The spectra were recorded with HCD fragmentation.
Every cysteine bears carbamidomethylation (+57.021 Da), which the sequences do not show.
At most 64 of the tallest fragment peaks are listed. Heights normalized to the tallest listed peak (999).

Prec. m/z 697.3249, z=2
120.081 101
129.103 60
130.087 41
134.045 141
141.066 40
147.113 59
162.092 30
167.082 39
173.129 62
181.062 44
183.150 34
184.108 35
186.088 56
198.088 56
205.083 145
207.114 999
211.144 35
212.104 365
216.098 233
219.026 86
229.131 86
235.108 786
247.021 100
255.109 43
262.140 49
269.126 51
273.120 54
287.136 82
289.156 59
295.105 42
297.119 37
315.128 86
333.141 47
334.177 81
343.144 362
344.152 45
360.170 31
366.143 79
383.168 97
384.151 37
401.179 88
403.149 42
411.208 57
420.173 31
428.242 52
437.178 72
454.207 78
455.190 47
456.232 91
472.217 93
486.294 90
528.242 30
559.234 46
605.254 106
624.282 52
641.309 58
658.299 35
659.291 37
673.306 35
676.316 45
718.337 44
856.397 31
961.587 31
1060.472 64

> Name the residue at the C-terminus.
Aspartate, symbol D.

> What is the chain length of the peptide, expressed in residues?
Residue count: 14.

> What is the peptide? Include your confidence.
SFVPNMIGGASQAD, 99%

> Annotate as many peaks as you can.
y1 = 134.045, y2 = 205.083, y3 = 333.141, y4 = 420.173, y7 = 605.254, y8 = 718.337, y11 = 1060.472, b2 = 235.108, b3 = 334.177, b6 = 676.316, y3-H2O = 315.128, y4-NH3 = 403.149, b5-NH3 = 528.242, b6-H2O = 658.299, b6-NH3 = 659.291, a2 = 207.114, internal PN-CO = 184.108, internal GGA = 186.088, internal SQ-H2O = 198.088, internal PN = 212.104, internal SQ = 216.098, internal ASQ-H2O = 269.126, internal GGAS = 273.120, internal ASQ = 287.136, internal PNM = 343.144, internal PNMI = 456.232, Imm-F = 120.081